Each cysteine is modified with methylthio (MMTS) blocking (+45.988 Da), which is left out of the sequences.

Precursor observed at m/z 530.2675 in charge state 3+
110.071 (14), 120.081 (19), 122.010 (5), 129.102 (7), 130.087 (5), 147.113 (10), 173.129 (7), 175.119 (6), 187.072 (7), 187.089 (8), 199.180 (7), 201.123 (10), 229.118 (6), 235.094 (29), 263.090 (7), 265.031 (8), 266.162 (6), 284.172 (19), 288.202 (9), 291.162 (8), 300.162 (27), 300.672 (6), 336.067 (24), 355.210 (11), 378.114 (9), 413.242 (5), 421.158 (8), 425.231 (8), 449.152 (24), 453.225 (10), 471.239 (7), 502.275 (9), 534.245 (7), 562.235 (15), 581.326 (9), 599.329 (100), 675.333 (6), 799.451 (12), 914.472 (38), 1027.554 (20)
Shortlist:
- LCDALIDSIPFAHK 0.99
Modifications: only the fixed ones
Error: +1.1 ppm
Share of listed intensity explained: 81%
Species: Rattus norvegicus
Neutral mass: 1587.781 Da
Order not shown by the fragments: L1-C2, S8-I9
Labelled peaks: 147.113 (y1 +K) | 284.172 (y2 +H) | 355.210 (y3 +A) | 502.275 (y4 +F) | 599.329 (y5 +P) | 799.451 (y7 +SI) | 914.472 (y8 +D) | 1027.554 (y9 +I) | 263.090 (b2 +LC) | 378.114 (b3 +D) | 449.152 (b4 +A) | 562.235 (b5 +L) | 129.102 (y1-H2O) | 130.087 (y1-NH3) | 266.162 (y2-H2O) | 235.094 (a2) | 421.158 (a4) | 534.245 (a5) | 173.129 (internal SI-CO) | 187.072 (internal DA) | 201.123 (internal SI) | 229.118 (internal ID) | 265.031 (internal CD) | 336.067 (internal CDA) | 413.242 (internal DALI) | 453.225 (internal PFAH) | 110.071 (immonium H) | 120.081 (immonium F)

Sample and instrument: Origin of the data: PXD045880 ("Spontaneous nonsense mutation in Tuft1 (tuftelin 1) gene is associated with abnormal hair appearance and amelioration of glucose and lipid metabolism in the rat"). Organism(s): Rattus norvegicus. The enzyme used for digestion was trypsin. Instrument used: Orbitrap Exploris 480. Fragmentation used: HCD.